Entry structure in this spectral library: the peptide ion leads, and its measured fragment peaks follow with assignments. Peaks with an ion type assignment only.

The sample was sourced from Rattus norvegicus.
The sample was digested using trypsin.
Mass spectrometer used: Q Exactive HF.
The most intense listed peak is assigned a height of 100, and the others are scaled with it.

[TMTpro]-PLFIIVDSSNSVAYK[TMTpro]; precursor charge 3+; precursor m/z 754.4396
(120.081, 6.6) "imm. F"; (136.076, 2.5) "imm. Y"; (159.113, 1.3) "internal SV-CO"
(184.072, 1.5) "internal SN-H2O"; (185.165, 1.4) "internal IV-CO"; (187.108, 1.4) "internal SV"
(202.082, 4.1) "internal SN"; (203.066, 1.7) "internal DS"; (213.160, 1.5) "internal IV"
(215.102, 2.1) "internal VD"; (271.104, 3.0) "internal SSN-H2O"; (284.125, 2.1) "internal VDS-H2O"
(289.114, 2.4) "internal SSN"; (302.135, 1.3) "internal VDS"; (305.214, 3.9) "cleaved tag"
(328.187, 3.7) "internal IVD"; (451.320, 29.3) "y1"; (487.356, 1.9) "a2"
(515.351, 10.9) "b2"; (614.383, 35.9) "y2"; (634.425, 3.4) "a3"
(662.419, 55.9) "b3"; (685.420, 50.5) "y3"; (747.509, 3.7) "a4"
(775.503, 100.0) "b4"; (784.488, 11.4) "y4"; (860.593, 2.2) "a5"
(871.520, 7.0) "y5"; (888.587, 63.4) "b5"; (968.537, 1.6) "y6-NH3"
(985.564, 3.1) "y6"; (987.656, 23.0) "b6"; (1072.594, 1.8) "y7"
(1102.683, 14.9) "b7"; (1159.628, 1.4) "y8"; (1171.703, 1.2) "b8-H2O"
(1189.715, 5.3) "b8"; (1257.627, 1.2) "y9-NH3"; (1258.737, 4.0) "b9-H2O"
(1274.655, 1.9) "y9"; (1276.749, 1.3) "b9"; (1459.811, 6.0) "b11-H2O"
(1477.822, 6.2) "b11"
Confidence in the match: 99%

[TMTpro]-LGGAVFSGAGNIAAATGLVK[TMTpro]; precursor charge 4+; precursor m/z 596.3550
(120.081, 61.8) "imm. F"; (172.071, 1.9) "internal GN"; (207.113, 1.8) "internal FS-CO"
(217.097, 3.0) "internal FS-H2O"; (235.108, 2.6) "internal FS"; (243.109, 2.0) "internal AGN"
(272.161, 1.8) "internal TGL"; (285.156, 1.9) "internal GNI"; (300.130, 2.1) "internal GAGN"
(305.214, 3.0) "cleaved tag"; (356.192, 1.9) "internal AGNI"; (418.298, 5.2) "b1"
(451.320, 65.3) "y1"; (475.320, 2.2) "b2"; (532.341, 15.1) "b3"
(550.388, 48.4) "y2"; (575.383, 9.4) "a4"; (603.378, 82.6) "b4"
(663.473, 8.2) "y3"; (674.452, 8.8) "a5"; (702.447, 100.0) "b5"
(720.494, 22.1) "y4"; (821.541, 12.4) "y5"; (849.515, 20.2) "b6"
(874.567, 3.2) "y6-H2O"; (892.578, 8.3) "y6"; (918.536, 4.2) "b7-H2O"
(936.547, 6.9) "b7"; (945.606, 2.7) "y7-H2O"; (963.616, 7.0) "y7"
(975.558, 7.8) "b8-H2O"; (993.568, 4.0) "b8"; (1016.645, 2.5) "y8-H2O"
(1034.652, 7.1) "y8"; (1064.606, 6.8) "b9"; (1121.628, 4.6) "b10"
(1217.658, 6.4) "b11-H2O"; (1235.669, 6.8) "b11"; (1330.742, 6.8) "b12-H2O"
(1348.755, 17.5) "b12"; (1401.776, 3.3) "b13-H2O"; (1419.789, 2.1) "b13"
(1473.804, 1.7) "b14-NH3"
Confidence in the match: 99%